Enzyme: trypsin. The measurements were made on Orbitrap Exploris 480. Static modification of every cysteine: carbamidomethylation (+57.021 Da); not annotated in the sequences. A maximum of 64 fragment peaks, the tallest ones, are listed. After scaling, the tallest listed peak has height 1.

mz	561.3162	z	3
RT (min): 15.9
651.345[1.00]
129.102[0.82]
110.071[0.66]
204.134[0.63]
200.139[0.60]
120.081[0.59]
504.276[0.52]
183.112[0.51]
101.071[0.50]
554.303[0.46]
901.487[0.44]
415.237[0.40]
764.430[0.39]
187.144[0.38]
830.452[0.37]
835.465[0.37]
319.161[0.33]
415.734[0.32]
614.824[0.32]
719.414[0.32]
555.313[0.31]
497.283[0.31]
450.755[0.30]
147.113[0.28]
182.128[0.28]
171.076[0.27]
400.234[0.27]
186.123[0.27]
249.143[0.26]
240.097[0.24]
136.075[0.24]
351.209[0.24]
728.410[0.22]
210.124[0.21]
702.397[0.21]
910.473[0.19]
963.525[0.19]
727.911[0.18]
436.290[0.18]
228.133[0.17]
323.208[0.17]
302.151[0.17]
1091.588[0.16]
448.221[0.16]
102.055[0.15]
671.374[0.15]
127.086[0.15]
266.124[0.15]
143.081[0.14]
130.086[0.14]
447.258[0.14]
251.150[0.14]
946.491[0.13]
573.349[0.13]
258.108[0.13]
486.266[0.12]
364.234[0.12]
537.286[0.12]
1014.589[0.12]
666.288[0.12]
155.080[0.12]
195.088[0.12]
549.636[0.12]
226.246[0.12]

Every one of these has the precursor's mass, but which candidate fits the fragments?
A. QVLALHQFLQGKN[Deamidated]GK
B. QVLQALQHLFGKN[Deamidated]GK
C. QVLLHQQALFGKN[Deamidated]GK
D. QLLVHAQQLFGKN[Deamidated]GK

The peptide is QVLLHQQALFGKN[Deamidated]GK (C).

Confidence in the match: very high
Peak labels: 147.11: y1 | 204.13: y2 | 319.16: y3 | 447.26: y4 | 504.28: y5 | 651.35: y6 | 764.43: y7 | 835.47: y8 | 963.53: y9 | 1091.59: y10 | 614.82: y11++ | 671.37: y12++ | 727.91: y13++ | 228.13: b2 | 719.41: b6 | 129.10: y1-H2O | 130.09: y1-NH3 | 186.12: y2-H2O | 946.49: y9-NH3 | 210.12: b2-H2O | 323.21: b3-H2O | 436.29: b4-H2O | 573.35: b5-H2O | 702.40: b6-NH3 | 351.21: b6-H2O++ | 830.45: b7-NH3 | 415.24: b7-H2O++ | 415.73: b7-NH3++ | 901.49: b8-NH3 | 450.76: b8-H2O++ | 101.07: a1 | 200.14: a2 | 555.31: precursor-H2O+++ | 251.15: int. LH | 266.12: int. HQ | 364.23: int. LLH | 448.22: int. FGKN[Deamidated] | 110.07: Imm-H | 120.08: Imm-F | 728.41: y13++ iso1